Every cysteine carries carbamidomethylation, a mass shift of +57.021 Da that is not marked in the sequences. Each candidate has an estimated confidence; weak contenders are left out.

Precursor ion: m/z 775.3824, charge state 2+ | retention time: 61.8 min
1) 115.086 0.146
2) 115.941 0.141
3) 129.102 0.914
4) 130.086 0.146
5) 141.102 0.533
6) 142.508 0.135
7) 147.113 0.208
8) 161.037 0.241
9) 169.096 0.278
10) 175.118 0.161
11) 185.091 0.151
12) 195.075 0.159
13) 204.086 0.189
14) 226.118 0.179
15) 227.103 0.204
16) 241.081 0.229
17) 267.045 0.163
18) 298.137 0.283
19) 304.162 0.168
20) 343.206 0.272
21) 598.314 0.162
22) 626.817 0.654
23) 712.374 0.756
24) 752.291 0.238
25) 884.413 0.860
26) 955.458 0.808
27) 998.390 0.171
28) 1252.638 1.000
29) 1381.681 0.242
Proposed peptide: APEPSLAGDGGPSAPAR, probability 90%
Chemical formula: C65H104N20O24
Calculated monoisotopic mass: 1548.7532 Da
Mass error: -1.9 ppm
Explained intensity: 63%
Bond coverage: 7 of 16
Protein match: Sorting nexin 18 (SNX18, F7BS38)
Organism: Macaca mulatta
Observed mass: 1548.750 Da
Peak identities:
m/z 141.102: a2
m/z 169.096: b2
m/z 175.118: y1
m/z 185.091: PS internal
m/z 227.103: PE internal
m/z 298.137: b3
m/z 343.206: y3
m/z 626.817: y14(2+)
m/z 712.374: y8
m/z 884.413: y10
m/z 955.458: y11
m/z 1252.638: y14
m/z 1381.681: y15

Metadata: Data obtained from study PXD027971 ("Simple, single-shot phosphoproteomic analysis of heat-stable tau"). Species listed for the study: Macaca mulatta and Rattus norvegicus. Conditions of this sample: material: dorsolateral prefrontal cortex; time: 19.5 years of age; age group: aged, low tau phosphorylation; extract: heat-stable fraction, total lysate (unenriched). The proteins were cleaved with trypsin. Instrument used: Q Exactive.